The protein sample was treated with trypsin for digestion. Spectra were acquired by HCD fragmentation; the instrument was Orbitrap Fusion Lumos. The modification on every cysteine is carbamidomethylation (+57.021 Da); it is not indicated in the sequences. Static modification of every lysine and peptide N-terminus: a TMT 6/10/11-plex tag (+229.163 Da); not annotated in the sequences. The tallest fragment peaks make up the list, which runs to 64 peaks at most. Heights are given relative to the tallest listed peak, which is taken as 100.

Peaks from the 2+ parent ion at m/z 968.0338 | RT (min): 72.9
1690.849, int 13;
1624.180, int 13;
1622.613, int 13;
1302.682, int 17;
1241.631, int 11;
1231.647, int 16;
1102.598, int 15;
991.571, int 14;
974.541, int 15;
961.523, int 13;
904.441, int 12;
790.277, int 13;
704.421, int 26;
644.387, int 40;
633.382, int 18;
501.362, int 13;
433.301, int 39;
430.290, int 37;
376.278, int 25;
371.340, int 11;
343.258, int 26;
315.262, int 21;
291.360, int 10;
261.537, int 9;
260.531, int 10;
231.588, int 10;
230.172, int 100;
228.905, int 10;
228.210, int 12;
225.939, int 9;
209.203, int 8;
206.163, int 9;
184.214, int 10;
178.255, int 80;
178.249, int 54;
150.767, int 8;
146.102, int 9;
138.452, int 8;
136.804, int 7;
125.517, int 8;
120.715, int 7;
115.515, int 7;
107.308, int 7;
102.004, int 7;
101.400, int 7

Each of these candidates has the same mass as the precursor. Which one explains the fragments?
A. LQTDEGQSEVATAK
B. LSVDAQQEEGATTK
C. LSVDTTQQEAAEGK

C fits best.

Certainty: 99%
Ions assigned: cleaved tag = 230.172, b4 = 644.387, y2 = 433.301, b2 = 430.290, b1 = 343.258, y5 = 704.421, y1 = 376.278, a1 = 315.262, y4 = 633.382, b10 = 1302.682, b9 = 1231.647, b8 = 1102.598, b7 = 974.541, a3 = 501.362, y7 = 961.523